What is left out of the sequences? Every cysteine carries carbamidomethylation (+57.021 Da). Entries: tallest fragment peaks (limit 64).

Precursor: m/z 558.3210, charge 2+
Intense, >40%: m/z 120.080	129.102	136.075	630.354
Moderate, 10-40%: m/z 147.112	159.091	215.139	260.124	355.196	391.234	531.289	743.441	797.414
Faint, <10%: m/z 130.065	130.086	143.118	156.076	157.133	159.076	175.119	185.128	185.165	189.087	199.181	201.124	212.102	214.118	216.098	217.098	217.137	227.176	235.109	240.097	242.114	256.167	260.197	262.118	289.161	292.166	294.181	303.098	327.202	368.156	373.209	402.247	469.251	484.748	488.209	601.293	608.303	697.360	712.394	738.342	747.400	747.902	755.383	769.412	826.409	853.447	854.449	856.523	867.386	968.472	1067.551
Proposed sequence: TGTLIVELGGR
How sure: 0.99
Formula: C48H86N14O16
Monoisotopic mass: 1114.6346 Da
Cleavages seen: 8 of 10
Neutral mass: 1114.627 Da
Annotated peaks:
m/z 159.08: b2
m/z 175.12: y1
m/z 242.11: b3-H2O
m/z 260.12: b3
m/z 289.16: y3
m/z 355.20: b4-H2O
m/z 373.21: b4
m/z 402.25: y4
m/z 531.29: y5
m/z 630.35: y6
m/z 743.44: y7
m/z 856.52: y8

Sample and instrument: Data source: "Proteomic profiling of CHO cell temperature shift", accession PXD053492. Derived from Cricetulus griseus. Conditions of this sample: strain: CHO-K1 (monoclonal antibody producing); material: cells; medium: SFM-II; treatment: temperature shift to 31 °C. Digestion protease: trypsin. Recorded with HCD fragmentation (instrument: Orbitrap Eclipse).